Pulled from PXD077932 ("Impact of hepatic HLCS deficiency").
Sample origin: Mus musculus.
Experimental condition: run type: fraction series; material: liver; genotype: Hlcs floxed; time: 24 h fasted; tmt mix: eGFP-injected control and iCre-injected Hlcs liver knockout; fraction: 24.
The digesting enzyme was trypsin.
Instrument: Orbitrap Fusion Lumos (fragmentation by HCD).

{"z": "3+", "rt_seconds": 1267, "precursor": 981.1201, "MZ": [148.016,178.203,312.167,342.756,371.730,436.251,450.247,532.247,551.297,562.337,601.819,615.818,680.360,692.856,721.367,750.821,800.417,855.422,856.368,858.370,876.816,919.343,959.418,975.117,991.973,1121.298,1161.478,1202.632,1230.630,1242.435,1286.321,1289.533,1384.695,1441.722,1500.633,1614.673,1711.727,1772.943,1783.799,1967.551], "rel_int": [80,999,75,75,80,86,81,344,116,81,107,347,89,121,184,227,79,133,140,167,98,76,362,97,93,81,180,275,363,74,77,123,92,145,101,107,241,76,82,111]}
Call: (+229.16)-RQQQETTEPGGPGGGASDTGGPDGGGGER
Confidence in the match: very likely
Competing matches: -
Mods: a TMT 6/10/11-plex tag on the N-terminus | Monoisotopic mass: 2940.3397 Da | Mass error: -0.4 ppm | Intensity explained: 62% | Bond coverage: 12 of 28 | From protein: E3 ubiquitin-protein ligase RING1 (Ring1, O35730) | Organism: Mus musculus | Measured neutral mass: 2940.338 Da | Order not shown by the fragments: R1-E5, P12-G14, S17-D18, G20-D23, G24-R29
Fragment ions:
b(5)++: 450.247
y(6): 532.247
b(7)++: 551.297
b(8)++: 615.818
b(10)++: 692.856
b(11)++: 721.367
y(18)++: 750.821
b(15)++: 855.422
y(21)++: 856.368
y(10): 858.370
y(11): 959.418
precursor-H2O+++: 975.117
b(18)++: 991.973
y(13): 1161.478
a(8): 1202.632
b(8): 1230.630
y(15): 1289.533
b(10): 1384.695
b(11): 1441.722
y(18): 1500.633
y(20): 1614.673
y(21): 1711.727